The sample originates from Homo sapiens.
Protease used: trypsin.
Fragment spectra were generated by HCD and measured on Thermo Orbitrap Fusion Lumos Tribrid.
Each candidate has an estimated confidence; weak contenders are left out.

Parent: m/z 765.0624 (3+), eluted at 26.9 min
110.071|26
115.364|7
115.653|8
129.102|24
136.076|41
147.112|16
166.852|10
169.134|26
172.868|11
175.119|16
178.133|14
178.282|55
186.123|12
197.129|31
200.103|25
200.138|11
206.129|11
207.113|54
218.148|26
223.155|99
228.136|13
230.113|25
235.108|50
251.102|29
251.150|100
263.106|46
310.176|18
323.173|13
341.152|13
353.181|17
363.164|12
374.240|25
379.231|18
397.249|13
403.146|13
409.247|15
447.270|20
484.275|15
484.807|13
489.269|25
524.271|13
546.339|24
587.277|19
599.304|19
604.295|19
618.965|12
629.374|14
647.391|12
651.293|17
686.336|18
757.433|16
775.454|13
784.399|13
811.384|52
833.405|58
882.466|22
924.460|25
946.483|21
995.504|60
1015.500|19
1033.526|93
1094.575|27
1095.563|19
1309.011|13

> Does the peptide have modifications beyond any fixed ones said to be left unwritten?
Nope.

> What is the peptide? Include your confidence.
HIPVVTQGSNVQSLTQDDGVAK, 99%

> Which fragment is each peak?
251.150  b2
223.155  a2
1033.526  b10
833.405  y8
110.071  H immonium
218.148  y2
374.240  y4
489.269  y5
129.102  y1-H2O
546.339  b5
946.483  y9
447.270  b4
604.295  y6
587.277  y6-NH3
1015.500  y10-H2O
147.112  y1
757.433  b7-H2O
629.374  b6-H2O
775.454  b7
228.136  int(GVA)
647.391  b6
200.138  y2-H2O

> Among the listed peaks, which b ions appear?
b2, b4, b5, b6, b7 and b10.

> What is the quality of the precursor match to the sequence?
The error is -2.4 ppm relative to the theoretical m/z of 765.0643.

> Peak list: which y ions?
y1, y2, y4, y5, y6, y8 and y9.